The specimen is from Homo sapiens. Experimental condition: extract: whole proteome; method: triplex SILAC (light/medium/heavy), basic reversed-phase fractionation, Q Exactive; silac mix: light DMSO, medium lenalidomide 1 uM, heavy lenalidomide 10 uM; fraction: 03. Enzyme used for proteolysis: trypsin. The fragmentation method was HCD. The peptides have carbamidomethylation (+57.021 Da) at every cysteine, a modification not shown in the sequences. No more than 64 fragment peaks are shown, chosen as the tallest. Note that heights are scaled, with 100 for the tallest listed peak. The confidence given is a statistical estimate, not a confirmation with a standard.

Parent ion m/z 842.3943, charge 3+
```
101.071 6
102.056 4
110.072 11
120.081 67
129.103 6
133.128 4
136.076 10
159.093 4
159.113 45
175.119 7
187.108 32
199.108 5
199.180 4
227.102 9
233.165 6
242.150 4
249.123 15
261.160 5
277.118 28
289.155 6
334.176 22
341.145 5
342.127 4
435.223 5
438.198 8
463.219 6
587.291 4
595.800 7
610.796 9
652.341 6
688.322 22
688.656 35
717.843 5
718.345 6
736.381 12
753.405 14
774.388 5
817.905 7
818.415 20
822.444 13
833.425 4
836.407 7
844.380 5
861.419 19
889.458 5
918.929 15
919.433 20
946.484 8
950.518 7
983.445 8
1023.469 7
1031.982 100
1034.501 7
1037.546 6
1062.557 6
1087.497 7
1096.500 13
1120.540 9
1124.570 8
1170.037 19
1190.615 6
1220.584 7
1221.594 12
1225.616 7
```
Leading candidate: SVFEPEDSSIVDNELWSEMRR (0.99)
Mods: none
Monoisotopic mass: 2524.1540 Da
Precursor error: +2.8 ppm
Explained intensity: 62%
Precursor neutral mass: 2524.161 Da
Ions assigned: 175.12: y1 +R | 1220.58: y9 | 610.80: y9++ | 717.84: y11++ +VD | 774.39: y12++ +I | 817.91: y13++ +S | 861.42: y14++ +S | 918.93: y15++ +D | 983.45: y16++ +E | 1031.98: y17++ +P | 1096.50: y18++ +E | 1170.04: y19++ +F | 187.11: b2 +SV | 334.18: b3 +F | 463.22: b4 +E | 1023.47: y17-NH3++ | 1087.50: y18-H2O++ | 159.11: a2 | 435.22: a4 | 199.11: EP-CO internal | 227.10: EP internal | 249.12: FE-CO internal | 277.12: FE internal | 342.13: PED internal | 102.06: imm. E | 120.08: imm. F | 159.09: imm. W | 718.35: y11++ iso1 | 919.43: y15++ iso1